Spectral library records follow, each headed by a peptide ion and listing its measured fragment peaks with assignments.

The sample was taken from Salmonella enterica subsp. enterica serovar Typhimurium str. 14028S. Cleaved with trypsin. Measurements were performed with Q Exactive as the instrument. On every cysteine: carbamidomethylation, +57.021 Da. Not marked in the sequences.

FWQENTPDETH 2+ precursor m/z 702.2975
> 96.831|26
> 105.538|25
> 120.081|54 <F immonium>
> 150.940|25
> 156.077|28 <y1>
> 171.112|25
> 175.087|75
> 187.086|29
> 205.835|25
> 229.460|23
> 257.125|28 <y2>
> 258.107|26 <int. QE>
> 298.119|29
> 306.159|91 <a2>
> 334.155|74 <b2>
> 474.252|76
> 598.245|100 <y5>
> 757.369|58
> 844.774|42
> 859.001|40
> 875.439|37
> 924.357|46 <y8-H2O>
> 942.369|39 <y8>
> 1053.414|55 <y9-NH3>
> 1056.733|40
> 1133.540|50
> 1273.690|48
Estimated probability: 0.99

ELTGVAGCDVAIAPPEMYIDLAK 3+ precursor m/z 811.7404
> 215.140|2 <a2>
> 227.102|1 <int. PE>
> 324.154|1 <int. PPE>
> 326.171|1 <b3-H2O>
> 331.234|2 <y3>
> 383.193|2 <b4-H2O>
> 404.124|2 <int. AGCD>
> 446.260|1 <y4>
> 454.269|1
> 455.194|1 <int. PPEM>
> 472.276|1 <a5>
> 482.260|2 <b5-H2O>
> 487.734|1
> 500.272|2 <b5>
> 501.734|2
> 503.193|2
> 540.277|5 <y9 2+>
> 553.300|1 <b6-H2O>
> 559.340|1 <y5>
> 574.230|2
> 588.890|2
> 618.262|2 <int. PPEMY>
> 687.311|2
> 722.406|2 <y6>
> 731.344|3 <int. PPEMYI>
> 750.336|1
> 754.348|1
> 831.363|2
> 846.360|9
> 853.449|3 <y7>
> 885.388|2
> 903.387|6 <b9>
> 917.419|1
> 944.452|1
> 959.461|2
> 982.491|2 <y8>
> 984.443|1 <b10-H2O>
> 1002.464|5 <b10>
> 1030.496|4
> 1055.492|3 <b11-H2O>
> 1073.492|12 <b11>
> 1075.517|1
> 1079.544|16 <y9>
> 1176.598|100 <y10>
> 1247.642|8 <y11>
> 1360.720|1 <y12>
> 1361.704|2
> 1431.775|2
> 2368.481|2
Estimated probability: 0.99